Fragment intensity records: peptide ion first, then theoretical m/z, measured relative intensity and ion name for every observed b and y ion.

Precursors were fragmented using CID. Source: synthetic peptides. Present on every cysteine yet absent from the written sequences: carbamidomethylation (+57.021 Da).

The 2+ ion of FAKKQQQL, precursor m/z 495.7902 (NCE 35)
[219.113,290] b2,[260.160,161] y2,[347.208,226] b3,[366.214,65] b6 2+,[386.737,968] y6 2+,[388.219,387] y3,[422.256,871] y7 2+,[430.243,1000] b7 2+,
[475.303,226] b4,[603.361,161] b5,[644.373,419] y5,[731.420,226] b6,[772.468,290] y6,[843.505,65] y7

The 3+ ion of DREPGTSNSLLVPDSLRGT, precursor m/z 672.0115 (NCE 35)
[373.196,220] y7 2+,[422.730,60] y8 2+,[472.707,10] b9 2+,[479.272,10] y9 2+,[529.249,110] b10 2+,[533.304,30] y5,[585.791,240] b11 2+,[635.325,1000] b12 2+,
[636.351,690] y12 2+,[648.331,30] y6,[745.384,920] y7,[784.881,20] b15 2+,[807.428,10] y16 2+,[841.423,30] b16 2+,[844.452,130] y8,[919.474,70] b17 2+,
[957.536,70] y9,[1057.491,20] b10,[1170.575,30] b11,[1269.643,70] b12

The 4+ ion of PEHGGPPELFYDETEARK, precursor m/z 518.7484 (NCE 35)
[182.584,20] b3 2+,[187.629,20] y3 2+,[211.095,30] b4 2+,[227.103,40] b2,[239.606,40] b5 2+,[245.133,20] y6 3+,[283.475,20] y7 3+,[288.132,140] b6 2+,
[302.674,70] y5 2+,[303.214,20] y2,[336.659,90] b7 2+,[337.830,20] y8 3+,[364.162,30] b3,[367.196,110] y6 2+,[374.251,60] y3,[386.852,100] y9 3+,
[401.180,330] b8 2+,[421.183,20] b4,[424.709,120] y7 2+,[457.722,210] b9 2+,[467.561,30] y11 3+,[478.204,270] b5,[499.912,310] y12 3+,[503.294,100] y4,
[506.241,280] y8 2+,[531.256,40] b10 2+,[532.263,200] y13 3+,[551.270,10] y14 3+,[575.257,90] b6,[579.775,680] y9 2+,[604.341,70] y5,[612.788,30] b11 2+,
[615.964,30] y16 3+,[636.317,1000] y10 2+,[642.627,40] b17 3+,[658.978,30] y17 3+,[670.301,100] b12 2+,[672.310,40] b7,[700.838,680] y11 2+,[733.384,40] y6,
[734.823,60] b13 2+,[749.365,860] y12 2+,[785.346,20] b14 2+,[797.891,40] y13 2+,[801.353,110] b8,[826.402,30] y14 2+,[848.411,30] y7,[849.868,10] b15 2+,
[914.437,30] b9,[1011.474,10] y8

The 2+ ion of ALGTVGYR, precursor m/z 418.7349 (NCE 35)
[185.128,291] b2,[242.150,109] b3,[298.164,18] y5 2+,[326.674,36] y6 2+,[338.182,36] y2,[343.198,127] b4,[383.216,55] y7 2+,[395.204,309] y3,
[442.266,127] b5,[494.272,200] y4,[595.320,218] y5,[652.341,1000] y6